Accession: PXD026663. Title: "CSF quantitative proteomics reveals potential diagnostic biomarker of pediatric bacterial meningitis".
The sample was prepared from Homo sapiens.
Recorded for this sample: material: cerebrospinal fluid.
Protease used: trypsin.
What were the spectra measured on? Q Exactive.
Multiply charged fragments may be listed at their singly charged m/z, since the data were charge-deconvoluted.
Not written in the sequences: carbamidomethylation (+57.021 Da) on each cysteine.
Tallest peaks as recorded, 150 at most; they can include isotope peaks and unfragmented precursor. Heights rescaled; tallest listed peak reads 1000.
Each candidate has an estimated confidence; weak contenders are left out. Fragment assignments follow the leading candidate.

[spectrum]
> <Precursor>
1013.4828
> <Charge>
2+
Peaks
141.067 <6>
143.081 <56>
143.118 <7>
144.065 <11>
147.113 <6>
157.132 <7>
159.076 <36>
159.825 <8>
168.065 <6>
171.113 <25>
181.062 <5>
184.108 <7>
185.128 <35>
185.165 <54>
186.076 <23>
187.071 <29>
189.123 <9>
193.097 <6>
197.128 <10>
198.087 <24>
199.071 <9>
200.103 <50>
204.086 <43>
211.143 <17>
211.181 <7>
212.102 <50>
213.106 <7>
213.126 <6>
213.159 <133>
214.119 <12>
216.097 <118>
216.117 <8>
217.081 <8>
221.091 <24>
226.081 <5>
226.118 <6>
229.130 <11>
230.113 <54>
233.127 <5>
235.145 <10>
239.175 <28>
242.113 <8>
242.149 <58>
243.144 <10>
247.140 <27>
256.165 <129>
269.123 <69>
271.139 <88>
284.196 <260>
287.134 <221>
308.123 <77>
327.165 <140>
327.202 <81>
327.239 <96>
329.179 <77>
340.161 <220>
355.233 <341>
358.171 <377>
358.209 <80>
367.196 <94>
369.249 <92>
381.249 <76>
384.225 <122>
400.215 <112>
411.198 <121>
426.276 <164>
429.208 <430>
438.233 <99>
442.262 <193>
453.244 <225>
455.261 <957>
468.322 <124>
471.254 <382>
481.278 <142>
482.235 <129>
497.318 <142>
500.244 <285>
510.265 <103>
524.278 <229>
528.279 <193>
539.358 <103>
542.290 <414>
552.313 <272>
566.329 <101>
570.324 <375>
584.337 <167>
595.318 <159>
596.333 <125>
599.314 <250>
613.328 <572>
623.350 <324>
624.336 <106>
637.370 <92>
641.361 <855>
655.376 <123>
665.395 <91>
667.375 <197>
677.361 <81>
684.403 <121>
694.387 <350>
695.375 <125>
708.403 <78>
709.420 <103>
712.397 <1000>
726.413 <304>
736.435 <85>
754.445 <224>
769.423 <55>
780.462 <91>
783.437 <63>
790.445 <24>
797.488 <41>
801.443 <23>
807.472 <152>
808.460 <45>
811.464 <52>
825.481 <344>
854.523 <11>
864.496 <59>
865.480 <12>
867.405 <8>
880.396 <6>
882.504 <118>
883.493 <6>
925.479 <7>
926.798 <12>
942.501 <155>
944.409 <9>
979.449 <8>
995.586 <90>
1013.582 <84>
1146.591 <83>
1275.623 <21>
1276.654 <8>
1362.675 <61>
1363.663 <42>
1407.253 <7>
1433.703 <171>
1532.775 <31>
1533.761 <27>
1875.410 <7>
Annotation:
y1 +K 147.113
y3 +PN 358.209
y4 +P 455.261
y8 942.501
y10 +GF 1146.591
y11 +E 1275.623
y12 +S 1362.675
y13 +A 1433.703
y14 +V 1532.775
b2 +GE 187.071
y2-H2O 243.144
y4-NH3 438.233
y8-NH3 925.479
a2 159.076
Candidate peptides:
1) GESGYVASEGFPNLYPPNK, probability 90%
Elemental formula: C92H132N22O30
Calculated mass: 2024.9480 Da
Bond coverage: 10 of 18
Protein: Procollagen C-endopeptidase enhancer 1 (PCOLCE, Q15113)
Residues: 43-61
Measured neutral mass: 2024.951 Da